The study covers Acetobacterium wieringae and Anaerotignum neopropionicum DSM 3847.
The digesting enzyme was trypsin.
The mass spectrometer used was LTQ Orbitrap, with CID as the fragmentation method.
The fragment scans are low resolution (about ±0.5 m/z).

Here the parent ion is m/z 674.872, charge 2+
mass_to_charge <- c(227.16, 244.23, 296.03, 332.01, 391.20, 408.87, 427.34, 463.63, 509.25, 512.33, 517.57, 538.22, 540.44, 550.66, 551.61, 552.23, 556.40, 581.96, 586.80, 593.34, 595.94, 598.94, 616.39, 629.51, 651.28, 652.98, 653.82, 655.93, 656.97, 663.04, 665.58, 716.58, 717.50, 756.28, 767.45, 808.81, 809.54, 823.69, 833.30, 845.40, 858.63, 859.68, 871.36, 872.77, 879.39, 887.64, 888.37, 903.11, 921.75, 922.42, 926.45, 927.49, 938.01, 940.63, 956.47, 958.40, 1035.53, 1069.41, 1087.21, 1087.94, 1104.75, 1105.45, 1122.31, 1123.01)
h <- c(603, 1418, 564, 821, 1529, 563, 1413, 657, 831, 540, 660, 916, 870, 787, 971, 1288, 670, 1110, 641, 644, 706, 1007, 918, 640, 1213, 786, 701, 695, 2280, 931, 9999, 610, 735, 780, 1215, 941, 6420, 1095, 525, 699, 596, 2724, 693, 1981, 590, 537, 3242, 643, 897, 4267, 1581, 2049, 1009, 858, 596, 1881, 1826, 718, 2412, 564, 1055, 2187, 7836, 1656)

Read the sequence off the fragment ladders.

Precursor m/z = 674.872, charge = 2+, neutral mass = 1347.729 Da.

y ladder from the C-terminus, baseline water + proton = 19.018:
y2 244.23: +225.21 = a mass that would fit K/Q + P
y3 391.20: +146.97 = F
y5 593.34: +202.14 = a mass that would fit A + M, or D + S, or T + T
y7 809.54: +216.20 = a mass that would fit D + T, or E + S
y8 922.42: +112.88 = L/I
y9 1035.53: +113.11 = L/I
y10 1122.31: +86.78 = S
Taking the last y ion from MH+ leaves 226.43 = a mass that would fit E + P, or L/I + L/I

The b-ion series, read from the N-terminus, with a start of 1.007 (one proton):
b(n) 427.34: +426.33 = a stretch that the mass alone does not identify
b(n) 540.44: +113.10 = L/I
b(n) 756.28: +215.84 = a mass that would fit D + T, or E + S
b(n) 871.36: +115.08 = D
b(n) 958.40: +87.04 = S
End of the b ladder to MH+ - H2O: 372.33 = maybe W + W

Result: <226.43>SLL<215.84>DSF<225.21>, incomplete where a mass is shown. I and L are not distinguished.

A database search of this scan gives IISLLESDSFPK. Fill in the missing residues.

226.43 Da is II, whose residues add up to 226.168.
215.84 Da is ES, whose residues add up to 216.075.
225.21 Da is PK, whose residues add up to 225.148.
Its calculated mass is 1347.729 Da, and the precursor gives 1347.729.

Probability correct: 99%
Peak assignments:
mz,ion
244.23,y2
296.03,b3-H2O
391.20,y3
427.34,b4
512.33,a5
540.44,b5
593.34,y5
651.28,b6-H2O
665.58,precursor-H2O++
756.28,b7
809.54,y7
871.36,b8
922.42,y8
940.63,b9-H2O
958.40,b9
1035.53,y9
1105.45,b10 or y10-NH3
1122.31,y10